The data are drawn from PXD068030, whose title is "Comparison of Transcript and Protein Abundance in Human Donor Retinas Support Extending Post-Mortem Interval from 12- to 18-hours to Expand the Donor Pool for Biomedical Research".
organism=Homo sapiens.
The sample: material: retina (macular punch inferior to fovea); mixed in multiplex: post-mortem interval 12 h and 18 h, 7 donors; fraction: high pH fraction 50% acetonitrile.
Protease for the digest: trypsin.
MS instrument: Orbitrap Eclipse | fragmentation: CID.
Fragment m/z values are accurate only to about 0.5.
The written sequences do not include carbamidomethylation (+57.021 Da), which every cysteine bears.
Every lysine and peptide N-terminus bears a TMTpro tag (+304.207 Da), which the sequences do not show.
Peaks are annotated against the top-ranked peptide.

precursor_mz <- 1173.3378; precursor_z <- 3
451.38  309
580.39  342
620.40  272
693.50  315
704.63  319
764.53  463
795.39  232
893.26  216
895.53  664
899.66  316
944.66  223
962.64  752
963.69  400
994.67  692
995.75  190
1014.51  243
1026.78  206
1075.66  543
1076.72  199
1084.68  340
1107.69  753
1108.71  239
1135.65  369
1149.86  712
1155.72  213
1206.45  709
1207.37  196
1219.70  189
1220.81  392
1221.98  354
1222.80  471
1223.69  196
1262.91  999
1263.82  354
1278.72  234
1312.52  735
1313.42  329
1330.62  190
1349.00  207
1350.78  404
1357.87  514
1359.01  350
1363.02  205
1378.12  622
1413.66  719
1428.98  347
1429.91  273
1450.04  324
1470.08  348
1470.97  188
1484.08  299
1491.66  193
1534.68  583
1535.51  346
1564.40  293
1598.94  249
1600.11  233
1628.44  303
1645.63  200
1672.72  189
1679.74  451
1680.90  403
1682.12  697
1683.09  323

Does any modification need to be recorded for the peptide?
No, there is none to report.

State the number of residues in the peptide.
28 residues long.

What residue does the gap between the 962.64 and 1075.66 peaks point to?
They sit 113.02 apart, and that matches leucine or isoleucine (L/I) (residue mass 113.08).

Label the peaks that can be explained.
451.38 (y1) | 580.39 (y2) | 620.40 (b3) | 693.50 (y3) | 704.63 (y18^3 or b10^2) | 764.53 (y4) | 895.53 (y5) | 944.66 (b6-18) | 962.64 (b6) | 963.69 (b6 isotope) | 994.67 (y6) | 995.75 (y6 isotope) | 1075.66 (b7) | 1076.72 (b7 isotope) | 1084.68 (y19^2) | 1107.69 (y7) | 1108.71 (y7 isotope) | 1149.86 (b20^2) | 1206.45 (b21^2) | 1220.81 (y8) | 1221.98 (y8 isotope) | 1262.91 (b22^2) | 1278.72 (y22^2) | 1312.52 (b23^2) | 1350.78 (b9) | 1357.87 (y9) | 1359.01 (y9 isotope) | 1378.12 (b24^2) | 1413.66 (b25^2) | 1428.98 (y10) | 1429.91 (y10 isotope) | 1450.04 (y25^2) | 1470.08 (b26^2) | 1534.68 (b27^2) | 1598.94 (y12) | 1600.11 (y12 isotope)

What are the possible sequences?
LSDQTILFQGAGEAALGIAHLIVMALEK
Confidence: confident

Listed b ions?
b3, b6, b7, b9, b20, b21, b22, b23, b24, b25, b26 and b27.